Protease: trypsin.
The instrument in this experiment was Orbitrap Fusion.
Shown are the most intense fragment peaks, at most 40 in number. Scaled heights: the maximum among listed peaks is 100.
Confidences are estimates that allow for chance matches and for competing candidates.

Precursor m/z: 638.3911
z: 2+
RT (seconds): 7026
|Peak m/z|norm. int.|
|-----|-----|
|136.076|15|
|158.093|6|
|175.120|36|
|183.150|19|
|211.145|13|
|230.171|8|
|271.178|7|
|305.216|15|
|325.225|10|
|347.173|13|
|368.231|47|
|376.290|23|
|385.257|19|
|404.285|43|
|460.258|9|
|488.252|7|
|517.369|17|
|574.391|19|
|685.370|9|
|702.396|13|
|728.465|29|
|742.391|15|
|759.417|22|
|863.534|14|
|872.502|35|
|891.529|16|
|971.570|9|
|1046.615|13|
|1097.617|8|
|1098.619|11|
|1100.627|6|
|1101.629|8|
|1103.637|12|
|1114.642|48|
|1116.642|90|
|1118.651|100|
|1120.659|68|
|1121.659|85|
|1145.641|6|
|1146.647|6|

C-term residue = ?
Arginine (R)

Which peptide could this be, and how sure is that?
(tmtpro)-VIGPGYPIR
Certainty: firm, 99%

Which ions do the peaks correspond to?
y1 175.120
y3 385.257
y6 702.396
y7 759.417
y8 872.502
b1 404.285
b2 517.369
b3 574.391
b5 728.465
b6 891.529
y1-NH3 158.093
y2-NH3 271.178
y3-NH3 368.231
y6-NH3 685.370
y7-NH3 742.391
a1 376.290
a6 863.534
Imm-Y 136.076
cleaved tag 305.216

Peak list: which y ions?
y1, y3, y6, y7 and y8.

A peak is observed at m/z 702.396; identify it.
At m/z 702.396 the ion is y6, which denotes the last 6 residues (PGYPIR), charge 1+.

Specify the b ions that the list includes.
b1, b2, b3, b5 and b6.

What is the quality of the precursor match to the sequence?
The calculated m/z is 638.3909, so the error is +0.4 ppm.